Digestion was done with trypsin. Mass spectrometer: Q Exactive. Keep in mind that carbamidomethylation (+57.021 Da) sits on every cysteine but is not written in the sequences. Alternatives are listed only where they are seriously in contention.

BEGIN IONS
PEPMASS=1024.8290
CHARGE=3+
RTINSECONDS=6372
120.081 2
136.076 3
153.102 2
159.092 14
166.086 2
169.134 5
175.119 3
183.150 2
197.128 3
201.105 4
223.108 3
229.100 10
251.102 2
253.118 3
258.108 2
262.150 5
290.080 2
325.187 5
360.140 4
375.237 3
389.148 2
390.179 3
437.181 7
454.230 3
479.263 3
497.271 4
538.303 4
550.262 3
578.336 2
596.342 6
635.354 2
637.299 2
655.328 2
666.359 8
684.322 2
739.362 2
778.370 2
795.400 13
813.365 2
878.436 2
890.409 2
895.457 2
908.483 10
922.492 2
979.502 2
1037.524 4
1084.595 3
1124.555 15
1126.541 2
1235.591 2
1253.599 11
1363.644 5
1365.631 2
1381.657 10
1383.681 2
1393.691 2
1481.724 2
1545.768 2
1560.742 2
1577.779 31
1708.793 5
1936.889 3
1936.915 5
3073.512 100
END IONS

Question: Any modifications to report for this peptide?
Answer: No, there is none to report.

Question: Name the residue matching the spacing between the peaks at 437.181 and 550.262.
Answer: The match is leucine or isoleucine (L/I): gap 113.081, residue mass 113.084.

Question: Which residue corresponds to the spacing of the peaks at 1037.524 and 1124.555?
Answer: Peak-to-peak difference 87.031; matches serine (S), residue mass 87.032.

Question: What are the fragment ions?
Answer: 136.08 is Imm-Y; 159.09 is Imm-W; 169.13 is int. PV-28; 175.12 is y1; 197.13 is int. PV; 201.11 is int. PM-28; 223.11 is a2; 229.10 is int. PM; 251.10 is b2; 258.11 is int. QE; 262.15 is y2; 325.19 is int. PVQ; 360.14 is int. PMM; 375.24 is y3; 437.18 is b3; 454.23 is int. PVQE; 538.30 is y4; 550.26 is b4; 637.30 is b5; 666.36 is y5; 684.32 is int. PMMPVQ; 778.37 is y6-17; 795.40 is y6; 908.48 is y7; 1037.52 is y8; 1124.56 is y9; 1235.59 is y10-18; 1253.60 is y10; 1363.64 is y11-18; 1381.66 is y11; 1560.74 is y13-17; 1577.78 is y13; 1936.92 is y16

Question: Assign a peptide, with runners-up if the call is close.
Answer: SYWLSTTSPIPMMPVQESEIEQYISR
Estimated confidence: 99%

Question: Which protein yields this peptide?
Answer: Collagen alpha-1(IV) chain (LOC408552, A0A7M7R5C5), residues 1781 to 1806.

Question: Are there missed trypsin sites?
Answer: Zero missed sites.